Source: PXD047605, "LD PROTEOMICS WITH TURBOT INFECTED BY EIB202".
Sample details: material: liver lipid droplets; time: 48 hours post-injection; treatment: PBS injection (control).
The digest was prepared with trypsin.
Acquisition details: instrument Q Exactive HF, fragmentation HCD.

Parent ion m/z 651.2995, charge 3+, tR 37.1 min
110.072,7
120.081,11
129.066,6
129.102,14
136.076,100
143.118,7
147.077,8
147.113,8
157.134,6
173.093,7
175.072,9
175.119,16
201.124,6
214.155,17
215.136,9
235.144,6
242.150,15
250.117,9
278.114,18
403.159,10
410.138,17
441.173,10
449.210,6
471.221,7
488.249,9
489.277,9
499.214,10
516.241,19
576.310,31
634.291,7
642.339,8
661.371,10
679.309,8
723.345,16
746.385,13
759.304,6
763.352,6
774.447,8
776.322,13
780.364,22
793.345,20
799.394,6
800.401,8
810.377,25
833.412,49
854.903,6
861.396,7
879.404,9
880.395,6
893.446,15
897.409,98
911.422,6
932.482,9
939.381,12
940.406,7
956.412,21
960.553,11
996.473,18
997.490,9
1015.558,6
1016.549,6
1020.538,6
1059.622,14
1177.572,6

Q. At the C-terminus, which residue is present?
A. The residue is arginine (R).

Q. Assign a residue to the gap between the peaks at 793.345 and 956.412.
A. Peak-to-peak difference 163.067; matches tyrosine (Y), residue mass 163.063.

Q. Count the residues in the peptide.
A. It has 17 residues.

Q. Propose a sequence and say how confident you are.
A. SSNNIYNYVSSM[+15.9949]SNSLR
Certainty: confident
Runners-up: nothing close

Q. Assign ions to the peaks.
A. 136.076 imm. Y, 147.077 a2+, 175.072 b2+, 175.119 y1+, 201.124 int. SL, 250.117 int. YN-CO, 278.114 int. YN, 403.159 b4+, 449.210 y8++, 488.249 a5+, 489.277 y4+, 499.214 b5-NH3+, 516.241 b5+, 576.310 y5+, 679.309 b6+, 723.345 y6+, 776.322 b7-NH3+, 793.345 b7+, 810.377 y7+, 833.412 y8-CH4SO+, 879.404 y8-H2O+, 897.409 y8+, 932.482 y9-CH4SO+, 939.381 b8-NH3+, 956.412 b8+, 996.473 y9+

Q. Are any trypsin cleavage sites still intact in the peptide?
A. The peptide contains none.